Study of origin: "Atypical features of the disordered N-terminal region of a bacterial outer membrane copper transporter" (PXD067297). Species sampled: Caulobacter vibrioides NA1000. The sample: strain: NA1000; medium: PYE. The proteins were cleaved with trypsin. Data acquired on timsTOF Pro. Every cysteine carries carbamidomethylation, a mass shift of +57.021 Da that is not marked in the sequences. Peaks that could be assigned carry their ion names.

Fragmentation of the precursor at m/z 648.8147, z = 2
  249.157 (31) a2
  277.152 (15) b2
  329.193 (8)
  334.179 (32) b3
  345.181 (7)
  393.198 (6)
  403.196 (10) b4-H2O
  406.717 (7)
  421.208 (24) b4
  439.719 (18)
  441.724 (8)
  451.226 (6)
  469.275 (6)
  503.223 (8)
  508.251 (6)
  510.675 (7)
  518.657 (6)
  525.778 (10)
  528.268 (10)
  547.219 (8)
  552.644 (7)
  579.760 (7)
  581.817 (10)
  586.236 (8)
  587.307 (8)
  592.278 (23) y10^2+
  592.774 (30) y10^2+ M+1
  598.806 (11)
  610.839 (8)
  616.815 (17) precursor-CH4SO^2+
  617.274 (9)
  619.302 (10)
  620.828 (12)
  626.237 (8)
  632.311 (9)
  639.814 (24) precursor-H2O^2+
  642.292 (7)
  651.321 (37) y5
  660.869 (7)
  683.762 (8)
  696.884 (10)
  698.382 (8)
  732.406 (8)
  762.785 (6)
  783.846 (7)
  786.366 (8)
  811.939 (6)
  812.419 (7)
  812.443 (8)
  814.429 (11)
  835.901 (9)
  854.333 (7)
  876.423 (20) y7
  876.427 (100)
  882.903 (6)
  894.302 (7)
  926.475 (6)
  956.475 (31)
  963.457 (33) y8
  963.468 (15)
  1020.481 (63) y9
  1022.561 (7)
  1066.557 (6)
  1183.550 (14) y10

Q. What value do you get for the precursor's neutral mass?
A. It is 1295.615 Da, since (m/z − 1.00728) × 2 gives that value.

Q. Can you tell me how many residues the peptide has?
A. The peptide is 11 residues long.

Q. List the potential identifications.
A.
#1 LYGSPQEM(+15.99)SLR: secure

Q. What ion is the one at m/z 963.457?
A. That's y8 at m/z 963.457, in other words the last 8 residues (SPQEMSLR), charge 1+.

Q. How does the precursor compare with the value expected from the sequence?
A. The calculated m/z is 648.8163, so the error is -2.4 ppm.

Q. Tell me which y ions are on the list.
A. y5, y7, y8, y9 and y10.